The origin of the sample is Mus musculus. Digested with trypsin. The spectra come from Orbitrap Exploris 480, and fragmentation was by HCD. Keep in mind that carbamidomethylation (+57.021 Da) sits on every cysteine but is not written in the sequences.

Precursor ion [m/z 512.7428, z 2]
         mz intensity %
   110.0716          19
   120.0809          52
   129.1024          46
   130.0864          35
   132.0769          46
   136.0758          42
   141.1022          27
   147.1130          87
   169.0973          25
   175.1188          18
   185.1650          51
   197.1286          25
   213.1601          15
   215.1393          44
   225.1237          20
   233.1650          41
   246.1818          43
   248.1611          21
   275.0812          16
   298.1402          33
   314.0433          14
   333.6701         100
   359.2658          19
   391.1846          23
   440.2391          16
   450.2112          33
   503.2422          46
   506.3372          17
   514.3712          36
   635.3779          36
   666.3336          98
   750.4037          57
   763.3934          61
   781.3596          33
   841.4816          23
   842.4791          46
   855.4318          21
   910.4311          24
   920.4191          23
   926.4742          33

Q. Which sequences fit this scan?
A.
* NCDEFLVK	0.99

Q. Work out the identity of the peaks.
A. 120.0809 (imm(F)) | 129.1024 (y1-H2O) | 130.0864 (y1-NH3) | 147.1130 (y1) | 246.1818 (y2) | 275.0812 (b2) | 359.2658 (y3) | 506.3372 (y4) | 635.3779 (y5) | 750.4037 (y6) | 910.4311 (y7)